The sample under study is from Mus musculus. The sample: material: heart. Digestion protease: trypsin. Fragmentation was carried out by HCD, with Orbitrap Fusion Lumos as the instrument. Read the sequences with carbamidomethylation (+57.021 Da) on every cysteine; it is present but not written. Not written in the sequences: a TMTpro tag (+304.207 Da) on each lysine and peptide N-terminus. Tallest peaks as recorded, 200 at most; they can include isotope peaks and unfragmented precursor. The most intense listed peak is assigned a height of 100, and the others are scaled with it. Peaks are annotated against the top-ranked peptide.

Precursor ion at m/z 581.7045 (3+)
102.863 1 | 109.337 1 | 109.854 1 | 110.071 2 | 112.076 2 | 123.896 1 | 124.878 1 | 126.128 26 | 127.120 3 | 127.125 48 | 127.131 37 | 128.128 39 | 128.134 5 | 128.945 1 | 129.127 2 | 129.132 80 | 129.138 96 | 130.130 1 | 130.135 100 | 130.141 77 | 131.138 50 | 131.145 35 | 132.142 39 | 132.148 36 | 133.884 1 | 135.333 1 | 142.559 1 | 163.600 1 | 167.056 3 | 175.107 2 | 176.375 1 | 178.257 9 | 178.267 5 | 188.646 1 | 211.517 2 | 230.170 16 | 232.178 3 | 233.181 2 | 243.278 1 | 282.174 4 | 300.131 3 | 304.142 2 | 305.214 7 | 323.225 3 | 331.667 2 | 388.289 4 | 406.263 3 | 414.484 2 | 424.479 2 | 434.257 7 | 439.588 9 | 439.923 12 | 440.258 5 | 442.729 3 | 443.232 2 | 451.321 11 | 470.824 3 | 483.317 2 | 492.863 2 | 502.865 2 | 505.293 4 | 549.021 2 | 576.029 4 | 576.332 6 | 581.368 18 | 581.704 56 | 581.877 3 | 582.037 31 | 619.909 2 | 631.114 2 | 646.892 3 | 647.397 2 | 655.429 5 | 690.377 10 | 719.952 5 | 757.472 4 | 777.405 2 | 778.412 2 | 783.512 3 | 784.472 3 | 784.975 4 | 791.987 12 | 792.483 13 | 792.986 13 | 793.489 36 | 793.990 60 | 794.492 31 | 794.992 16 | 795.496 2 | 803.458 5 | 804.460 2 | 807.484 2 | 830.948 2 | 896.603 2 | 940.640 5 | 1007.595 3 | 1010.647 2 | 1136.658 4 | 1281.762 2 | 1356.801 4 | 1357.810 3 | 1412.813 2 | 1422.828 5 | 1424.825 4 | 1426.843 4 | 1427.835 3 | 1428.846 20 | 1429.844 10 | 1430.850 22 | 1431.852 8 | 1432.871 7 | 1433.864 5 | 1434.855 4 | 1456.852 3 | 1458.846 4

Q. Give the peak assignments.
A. 451.321 = y1; 940.640 = y3; 470.824 = y3²⁺; 619.909 = y6²⁺; 655.429 = y7²⁺; 434.257 = b1; 505.293 = b2; 576.332 = b3; 690.377 = b4; 803.458 = b5; 646.892 = b7²⁺; 406.263 = a1; 576.029 = precursor-NH3³⁺; 581.704 = precursor³⁺; 305.214 = tag ion; 126.128 = tag reporter; 127.120 = tag reporter; 127.125 = tag reporter; 127.131 = tag reporter; 128.128 = tag reporter; 128.134 = tag reporter; 129.127 = tag reporter; 129.132 = tag reporter; 129.138 = tag reporter; 130.130 = tag reporter; 130.135 = tag reporter; 130.141 = tag reporter; 131.138 = tag reporter; 131.145 = tag reporter; 132.142 = tag reporter; 132.148 = tag reporter; 582.037 = precursor³⁺ 13C; 647.397 = b7²⁺ 13C; 804.460 = b5 13C

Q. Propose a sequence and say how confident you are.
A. EAANLGKK
Confidence in the match: 0.99

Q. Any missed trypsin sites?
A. The sequence shows 1: after K7.

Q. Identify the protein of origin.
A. Thioredoxin reductase 3 (Txnrd3, Q99MD6), residues 183 to 190.

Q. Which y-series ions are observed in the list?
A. y1, y3, y6 and y7.

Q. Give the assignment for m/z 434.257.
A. The ion b1 accounts for m/z 434.257: the first residue (E), charge 1+.